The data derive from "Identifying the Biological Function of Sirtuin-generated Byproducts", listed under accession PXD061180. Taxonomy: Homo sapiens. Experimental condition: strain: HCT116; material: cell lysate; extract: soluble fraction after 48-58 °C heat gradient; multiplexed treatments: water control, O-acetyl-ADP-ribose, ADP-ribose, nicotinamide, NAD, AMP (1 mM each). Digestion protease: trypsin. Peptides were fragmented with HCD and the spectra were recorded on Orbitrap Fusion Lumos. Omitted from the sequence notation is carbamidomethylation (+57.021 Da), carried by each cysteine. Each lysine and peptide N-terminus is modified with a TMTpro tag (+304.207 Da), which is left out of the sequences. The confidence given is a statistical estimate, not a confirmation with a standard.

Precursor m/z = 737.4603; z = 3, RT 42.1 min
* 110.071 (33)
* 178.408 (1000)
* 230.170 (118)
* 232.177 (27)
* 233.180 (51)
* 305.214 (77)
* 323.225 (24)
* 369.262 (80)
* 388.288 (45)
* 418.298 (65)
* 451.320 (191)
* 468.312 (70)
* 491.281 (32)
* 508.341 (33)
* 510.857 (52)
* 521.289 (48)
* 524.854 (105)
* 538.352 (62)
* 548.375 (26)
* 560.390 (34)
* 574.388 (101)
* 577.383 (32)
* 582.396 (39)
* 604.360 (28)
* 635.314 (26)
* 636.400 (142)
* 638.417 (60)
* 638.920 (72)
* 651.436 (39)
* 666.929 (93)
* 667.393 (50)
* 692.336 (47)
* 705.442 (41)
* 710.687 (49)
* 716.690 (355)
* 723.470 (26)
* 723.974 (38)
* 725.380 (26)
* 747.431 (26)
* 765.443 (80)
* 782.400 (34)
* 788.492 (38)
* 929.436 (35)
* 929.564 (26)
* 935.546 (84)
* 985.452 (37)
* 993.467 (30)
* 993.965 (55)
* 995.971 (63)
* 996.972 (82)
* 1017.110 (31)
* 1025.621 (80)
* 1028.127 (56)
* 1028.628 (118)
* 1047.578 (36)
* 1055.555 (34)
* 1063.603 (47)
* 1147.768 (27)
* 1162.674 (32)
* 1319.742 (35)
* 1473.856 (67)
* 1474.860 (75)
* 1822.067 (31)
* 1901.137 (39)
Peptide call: KPTLVQGLEGQK [high]
Chemical formula: C81[13C]21H175N19[15N]6O27
Calculated mass: 2209.3616 Da
Precursor mass error: -1.1 ppm
Bonds covered: 9 of 11
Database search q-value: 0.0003
From protein: E3 ubiquitin-protein ligase HERC2 (HERC2, O95714)
Interpreted peaks:
m/z 451.32: y1
m/z 636.40: y3
m/z 765.44: y4
m/z 935.55: y6
m/z 1063.60: y7
m/z 1162.67: y8
m/z 1473.86: y11
m/z 369.26: b1++
m/z 468.31: b3++
m/z 524.85: b4++
m/z 1147.77: b5
m/z 574.39: b5++
m/z 638.42: b6++
m/z 666.93: b7++
m/z 723.47: b8++
m/z 747.43: y4-H2O
m/z 305.21: whole tag
m/z 638.92: b6++ isotope
m/z 723.97: b8++ isotope
m/z 1474.86: y11 isotope